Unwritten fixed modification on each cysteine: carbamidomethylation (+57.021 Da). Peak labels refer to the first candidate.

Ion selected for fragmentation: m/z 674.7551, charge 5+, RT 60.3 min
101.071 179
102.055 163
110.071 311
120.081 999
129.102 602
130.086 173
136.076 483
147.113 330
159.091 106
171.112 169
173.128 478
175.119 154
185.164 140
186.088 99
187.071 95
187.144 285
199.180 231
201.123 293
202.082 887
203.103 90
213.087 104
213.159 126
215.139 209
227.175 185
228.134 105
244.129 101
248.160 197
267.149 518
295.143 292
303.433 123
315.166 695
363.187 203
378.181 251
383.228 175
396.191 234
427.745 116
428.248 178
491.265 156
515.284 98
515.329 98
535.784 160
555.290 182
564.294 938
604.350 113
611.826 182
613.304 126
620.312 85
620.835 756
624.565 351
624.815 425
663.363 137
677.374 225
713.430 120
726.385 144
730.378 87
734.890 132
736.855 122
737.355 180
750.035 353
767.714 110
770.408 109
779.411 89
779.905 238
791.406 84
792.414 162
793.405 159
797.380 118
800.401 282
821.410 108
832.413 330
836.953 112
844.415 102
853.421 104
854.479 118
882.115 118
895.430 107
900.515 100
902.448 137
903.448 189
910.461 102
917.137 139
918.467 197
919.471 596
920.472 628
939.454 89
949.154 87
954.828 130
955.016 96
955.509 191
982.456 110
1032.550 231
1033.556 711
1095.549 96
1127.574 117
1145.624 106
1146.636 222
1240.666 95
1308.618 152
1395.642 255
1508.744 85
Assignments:
m/z 102.06: Imm-E
m/z 110.07: Imm-H
m/z 120.08: Imm-F
m/z 129.10: y1-H2O
m/z 130.09: y1-NH3
m/z 147.11: y1
m/z 267.15: a2
m/z 295.14: b2
m/z 378.18: b3-H2O
m/z 396.19: b3
m/z 427.75: y8²⁺
m/z 491.27: b4-H2O
m/z 535.78: y10²⁺
m/z 555.29: y11-H2O²⁺
m/z 564.29: y11²⁺
m/z 604.35: b5-H2O
m/z 611.83: y12-H2O²⁺
m/z 613.30: y6
m/z 620.84: y12²⁺
m/z 677.37: y13²⁺
m/z 726.39: y7
m/z 734.89: y14²⁺
m/z 770.41: y15²⁺
m/z 793.41: b15-H2O²⁺
m/z 854.48: y8
m/z 882.12: b25³⁺
m/z 1033.56: y20²⁺
m/z 1127.57: y11
m/z 1240.67: y12
First choice: FFTLLSGSLNSHGLELNADILGTDKINSGAHK (confidence 90%)
Mods: none
Mass error: +0.8 ppm
Share of listed intensity explained: 38%
Cleavages seen: 13 of 31
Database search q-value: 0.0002
Residues whose order the peaks leave open: L4-H12, G13-N17, T23-D24, N27-H31
Probably mixed in: SNLIQQWLSEK (2+), giving b2 202.08, b3 315.17, y3 363.19, b4 428.25, y7 918.47

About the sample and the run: Proteolysis was carried out with trypsin. Data were collected on Q Exactive HF-X.